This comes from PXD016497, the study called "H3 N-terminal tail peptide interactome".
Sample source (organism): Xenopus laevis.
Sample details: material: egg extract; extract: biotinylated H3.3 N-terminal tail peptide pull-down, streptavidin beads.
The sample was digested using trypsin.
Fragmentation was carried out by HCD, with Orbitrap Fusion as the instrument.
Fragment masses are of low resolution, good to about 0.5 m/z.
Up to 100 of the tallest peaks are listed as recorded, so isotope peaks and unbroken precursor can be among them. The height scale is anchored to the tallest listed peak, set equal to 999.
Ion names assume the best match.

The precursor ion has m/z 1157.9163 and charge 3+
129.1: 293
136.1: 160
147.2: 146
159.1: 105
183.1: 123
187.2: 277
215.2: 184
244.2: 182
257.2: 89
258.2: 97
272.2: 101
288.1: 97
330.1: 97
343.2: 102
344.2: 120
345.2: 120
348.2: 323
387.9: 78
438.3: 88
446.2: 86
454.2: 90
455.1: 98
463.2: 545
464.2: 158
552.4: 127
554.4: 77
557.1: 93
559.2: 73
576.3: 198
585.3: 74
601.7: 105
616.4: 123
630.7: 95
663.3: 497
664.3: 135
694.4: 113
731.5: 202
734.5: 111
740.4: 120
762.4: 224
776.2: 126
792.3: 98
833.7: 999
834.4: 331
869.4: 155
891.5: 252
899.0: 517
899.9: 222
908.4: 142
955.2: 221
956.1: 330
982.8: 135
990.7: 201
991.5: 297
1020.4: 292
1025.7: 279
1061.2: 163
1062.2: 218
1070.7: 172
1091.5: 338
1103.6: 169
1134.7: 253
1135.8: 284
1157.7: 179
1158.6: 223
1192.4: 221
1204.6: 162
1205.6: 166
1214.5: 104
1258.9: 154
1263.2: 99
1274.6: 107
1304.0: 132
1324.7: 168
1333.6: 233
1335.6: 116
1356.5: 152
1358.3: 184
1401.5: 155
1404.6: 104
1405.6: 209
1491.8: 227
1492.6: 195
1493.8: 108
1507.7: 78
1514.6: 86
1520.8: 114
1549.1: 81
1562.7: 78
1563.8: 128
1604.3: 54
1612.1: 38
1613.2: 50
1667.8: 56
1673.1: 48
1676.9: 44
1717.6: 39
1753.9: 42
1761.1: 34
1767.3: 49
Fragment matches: {"833.7": "b16++", "463.2": "y5", "899.0": "b17++", "663.3": "y7", "1091.5": "y11", "348.2": "y4", "129.1": "y1-H2O", "1020.4": "y10", "1025.7": "b20-H2O++", "187.2": "a2 or y2-NH3", "1134.7": "b22++", "891.5": "y9", "1333.6": "y13", "1491.8": "y15", "762.4": "y8", "576.3": "y6", "1492.6": "y15 13C", "215.2": "b2", "244.2": "a3", "1103.6": "b11", "1061.2": "b21-H2O++ or b31+++", "1204.6": "y12", "464.2": "y5 13C", "147.2": "y1", "664.3": "y7 13C", "552.4": "b11++", "616.4": "b12++", "740.4": "b14++", "1404.6": "y14", "343.2": "b4", "272.2": "b3", "438.3": "b9++", "446.2": "y5-NH3 or y9++", "559.2": "y6-NH3", "1676.9": "y33-H2O++"}
Peptide matches:
- TIGAKPVAHIDQFTADMLASAELAEEVSLN(+0.98)GSGK (confidence 98%)
Mods: deamidation on N30 | Molecular formula: C150H243N39O53S | Calculated monoisotopic mass: 3470.7239 Da | Intensity explained: 49% | Bonds covered: 22 of 33 | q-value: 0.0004 | Measured neutral mass: 3470.727 Da | Order not fixed by the main ion series: T1-I2, K5-H9, I10-D11, F13-T14, A15-D16, L18-A19, G31-G33